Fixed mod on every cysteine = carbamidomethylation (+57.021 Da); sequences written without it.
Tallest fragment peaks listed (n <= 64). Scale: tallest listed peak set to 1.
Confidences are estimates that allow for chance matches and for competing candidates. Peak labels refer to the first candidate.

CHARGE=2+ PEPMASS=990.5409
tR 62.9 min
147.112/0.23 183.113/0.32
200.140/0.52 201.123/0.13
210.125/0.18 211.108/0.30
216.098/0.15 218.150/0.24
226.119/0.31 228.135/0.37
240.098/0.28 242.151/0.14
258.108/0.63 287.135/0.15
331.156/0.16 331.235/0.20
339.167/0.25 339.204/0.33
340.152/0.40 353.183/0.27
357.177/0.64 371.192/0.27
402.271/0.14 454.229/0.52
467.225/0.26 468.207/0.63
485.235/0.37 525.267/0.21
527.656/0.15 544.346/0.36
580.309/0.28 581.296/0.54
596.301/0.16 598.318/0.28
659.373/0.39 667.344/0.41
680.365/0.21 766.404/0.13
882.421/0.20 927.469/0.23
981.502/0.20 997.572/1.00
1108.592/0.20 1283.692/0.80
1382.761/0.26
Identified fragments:
997.572	y10
1283.692	y13
357.177	b3
468.207	b4-NH3
258.108	EQ internal
581.296	b5-NH3
454.229	PQID internal
200.140	a2
340.152	b3-NH3
659.373	y7
228.135	b2
485.235	b4
544.346	y6
339.204	PQI internal
226.119	PQ internal
211.108	b2-NH3
580.309	b5-H2O
240.098	EQ-H2O internal
598.318	b5
353.183	EQL-H2O internal
371.192	EQL internal
1382.761	y14
467.225	b4-H2O
339.167	b3-H2O
218.150	y2
147.112	y1
680.365	b6-NH3
525.267	PQIDA internal
331.235	y3
210.125	b2-H2O
596.301	PQIDAA internal
287.135	TAN internal
242.151	QL internal
402.271	y4
201.123	y2-NH3
Peptide: QVEQLVTANPQIDAAALAK [secure]
Mods: none | Formula: C86H146N24O29 | Calculated mass: 1979.0688 Da | Intensity explained: 85% | Precursor neutral mass: 1979.067 Da | Order not shown by the fragments: Q1-V2, T7-N9, P10-I12

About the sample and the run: The protease here was trypsin. The instrument in this experiment was Q Exactive; ions were fragmented by HCD.